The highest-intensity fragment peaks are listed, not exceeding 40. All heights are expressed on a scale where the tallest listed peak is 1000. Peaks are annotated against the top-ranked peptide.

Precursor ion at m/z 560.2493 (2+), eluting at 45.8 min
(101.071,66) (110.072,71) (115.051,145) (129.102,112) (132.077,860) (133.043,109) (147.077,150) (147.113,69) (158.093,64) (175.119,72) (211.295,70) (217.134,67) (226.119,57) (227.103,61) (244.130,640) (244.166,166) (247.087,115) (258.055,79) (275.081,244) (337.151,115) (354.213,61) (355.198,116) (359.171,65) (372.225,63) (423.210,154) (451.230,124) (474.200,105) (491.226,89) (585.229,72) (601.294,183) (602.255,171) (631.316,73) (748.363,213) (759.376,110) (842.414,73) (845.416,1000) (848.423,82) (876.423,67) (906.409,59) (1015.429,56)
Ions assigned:
m/z 101.071: imm Q
m/z 129.102: y1-18
m/z 133.043: imm C(cam)
m/z 147.113: y1
m/z 226.119: internal-QP
m/z 244.130: y4^2
m/z 244.166: y2
m/z 247.087: a2
m/z 258.055: b2-17
m/z 275.081: b2
m/z 354.213: y3-18
m/z 355.198: y3-17
m/z 359.171: internal-PFN
m/z 372.225: y3
m/z 423.210: y7^2
m/z 474.200: internal-PFND
m/z 601.294: y5
m/z 602.255: internal-PFNDQ
m/z 748.363: y6
m/z 845.416: y7
Leading candidate: NC(cam)PFNDQPK (prob. 99%)
Modifications: carbamidomethylation on C2 | Formula: C47H70N14O16S | Monoisotopic mass: 1118.4815 Da | Mass error: +2.3 ppm | Share of listed intensity explained: 60% | Protein match: Cystatin-D (CST5, P28325) | Species: Homo sapiens | Neutral mass: 1118.484 Da | Order not fixed by the main ion series: N1-C2

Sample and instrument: The analysed material came from Homo sapiens. Sample conditions: material: stimulated saliva; extract: LysC and trypsin digest; method: nano-LC C18 reversed phase, Q Exactive HF, top12 DDA HCD. Frag. method: HCD.